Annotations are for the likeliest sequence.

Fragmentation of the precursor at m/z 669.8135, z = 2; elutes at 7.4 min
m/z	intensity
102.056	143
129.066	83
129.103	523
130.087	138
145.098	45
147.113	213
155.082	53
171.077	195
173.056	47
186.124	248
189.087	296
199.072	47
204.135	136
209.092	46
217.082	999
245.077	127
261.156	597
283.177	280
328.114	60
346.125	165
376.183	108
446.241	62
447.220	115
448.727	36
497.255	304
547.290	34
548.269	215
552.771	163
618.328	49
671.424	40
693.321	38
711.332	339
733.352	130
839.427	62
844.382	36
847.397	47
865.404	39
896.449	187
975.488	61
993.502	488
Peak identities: 147.113 is y1 +K; 204.135 is y2 +G; 261.156 is y3 +G; 376.183 is y4 +D; 447.220 is y5 +A; 548.269 is y6 +T; 711.332 is y7 +Y; 839.427 is y8 +K; 896.449 is y9 +G; 448.727 is y9^2; 993.502 is y10 +P; 497.255 is y10^2; 217.082 is b2 +TD; 346.125 is b3 +E; 129.103 is y1-18; 130.087 is y1-17; 186.124 is y2-18; 693.321 is y7-18; 975.488 is y10-18; 552.771 is y11-18^2; 199.072 is b2-18; 328.114 is b3-18; 189.087 is a2; 155.082 is int. PG; 173.056 is int. DG; 245.077 is int. DE; 283.177 is int. PGK; 446.241 is int. PGKY; 547.290 is int. PGKYT; 618.328 is int. PGKYTA; 102.056 is immonium E
Candidate sequences:
  TDEPGKYTADGGK (99%)
Modified residues: none
Elemental formula: C56H87N15O23
Calculated monoisotopic mass: 1337.6099 Da
Error: +1.9 ppm
Explained intensity: 91%
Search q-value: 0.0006
Precursor neutral mass: 1337.612 Da

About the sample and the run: Saliva pellets cleaned by differential centrifugation and 5 µm filtration, FFIEF fractionated into 8 pooled fractions, SDS/urea lysis, FASP trypsin digestion; EASY-nLC 1000 with Q Exactive Plus, 120 min gradient, positive mode, top-20 DDA. Protein cleavage by trypsin. Spectra from Q Exactive Plus, fragmentation method HCD.